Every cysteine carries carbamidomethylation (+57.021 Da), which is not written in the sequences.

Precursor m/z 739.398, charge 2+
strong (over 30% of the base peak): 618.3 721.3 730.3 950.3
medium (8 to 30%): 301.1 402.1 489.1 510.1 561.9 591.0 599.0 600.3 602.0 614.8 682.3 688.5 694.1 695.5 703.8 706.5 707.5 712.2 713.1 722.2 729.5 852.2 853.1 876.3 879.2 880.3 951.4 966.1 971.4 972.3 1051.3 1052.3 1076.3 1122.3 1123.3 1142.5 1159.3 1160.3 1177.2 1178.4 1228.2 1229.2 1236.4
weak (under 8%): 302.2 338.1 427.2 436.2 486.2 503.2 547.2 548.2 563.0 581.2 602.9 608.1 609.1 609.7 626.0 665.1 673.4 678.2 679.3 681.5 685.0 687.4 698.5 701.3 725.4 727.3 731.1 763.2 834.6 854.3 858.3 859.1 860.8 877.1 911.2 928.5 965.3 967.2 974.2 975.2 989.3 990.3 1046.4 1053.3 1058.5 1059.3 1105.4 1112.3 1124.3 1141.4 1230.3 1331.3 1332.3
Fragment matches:
- y3, 301.1
- y4, 402.1
- y5, 489.1
- y6, 602.0
- y8, 879.2
- y9, 950.3
- y10, 1051.3
- y11, 1122.3
- y11^2, 561.9
- y12^2, 618.3
- b4, 427.2
- b6, 599.0
- b7, 713.1
- b8, 876.3
- b9, 989.3
- b10, 1076.3
- b11, 1177.2
- y11-NH3, 1105.4
- b3-H2O, 338.1
- b5-H2O, 510.1
- b6-H2O, 581.2
- b8-H2O, 858.3
- b9-H2O, 971.4
- b9-NH3, 972.3
- b10-H2O, 1058.5
- b10-NH3, 1059.3
- b11-H2O, 1159.3
- prec-H2O^2, 730.3
- y6 M+1, 602.9
- b8 M+1, 877.1
- y8 M+1, 880.3
- y9 M+1, 951.4
- y11 M+1, 1123.3
Interpretation: ELIATANYISTPGK (0.99)
Elemental formula: C66H108N16O22 | Theoretical neutral mass: 1476.7824 Da | Cleavages seen: 10 of 13 | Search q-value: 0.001 | Protein: Fructose-bisphosphate aldolase (KP509_13G046200, A0A8T2TD91) | Location: 10-23 | Organism: Ceratopteris richardii | Residues whose order the peaks leave open: E1-L2, P12-K14

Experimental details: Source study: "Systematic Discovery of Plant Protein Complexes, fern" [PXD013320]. The sample material stems from Ceratopteris richardii. Enzyme used for proteolysis: trypsin. Mass spectrometer: Orbitrap Fusion. Fragments were measured at unit resolution, so match them within 0.5 m/z.